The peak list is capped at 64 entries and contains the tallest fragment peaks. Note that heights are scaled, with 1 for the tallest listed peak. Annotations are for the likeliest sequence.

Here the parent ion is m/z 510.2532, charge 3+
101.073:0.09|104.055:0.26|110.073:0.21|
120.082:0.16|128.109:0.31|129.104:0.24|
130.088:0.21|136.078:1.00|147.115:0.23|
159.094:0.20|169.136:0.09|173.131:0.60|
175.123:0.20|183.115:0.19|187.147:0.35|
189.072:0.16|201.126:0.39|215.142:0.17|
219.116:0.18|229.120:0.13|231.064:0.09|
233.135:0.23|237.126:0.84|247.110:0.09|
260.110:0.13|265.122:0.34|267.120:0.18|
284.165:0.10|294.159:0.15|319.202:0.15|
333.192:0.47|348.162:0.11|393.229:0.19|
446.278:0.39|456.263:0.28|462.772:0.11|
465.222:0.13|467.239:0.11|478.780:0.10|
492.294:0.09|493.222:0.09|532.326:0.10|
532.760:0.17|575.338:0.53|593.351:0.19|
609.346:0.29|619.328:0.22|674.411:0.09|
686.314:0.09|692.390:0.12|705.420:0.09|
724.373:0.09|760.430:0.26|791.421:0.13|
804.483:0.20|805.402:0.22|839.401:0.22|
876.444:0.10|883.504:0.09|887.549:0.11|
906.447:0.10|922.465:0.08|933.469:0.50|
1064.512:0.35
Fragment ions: 136.078 is imm Y; 173.131 is a2; 933.469 is y8; 201.126 is b2; 1064.512 is y9; 456.263 is y4; 104.055 is imm M; 129.104 is y1-H2O; 147.115 is y1; 619.328 is y5; 110.073 is imm H; 130.088 is y1-NH3; 159.094 is imm W; 183.115 is b2-H2O; 532.760 is y9 2+; 319.202 is y3; 260.110 is internal MGA; 467.239 is y8 2+; 284.165 is b3-H2O; 876.444 is y7
Interpretation: VTTYMGAWYHATK
Match confidence: very strong
Mods: none
Error: +12.9 ppm
Matched intensity: 40%
Cleavages seen: 8 of 12
Stretches of unproven order: V1-T2, T3-Y4, A7-W8, A11-T12

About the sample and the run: Sample conditions: material: bacterial cells; medium: meat simulation medium; time: exponential growth phase. Protease: trypsin. Precursors were fragmented using HCD; instrument: Q Exactive HF-X.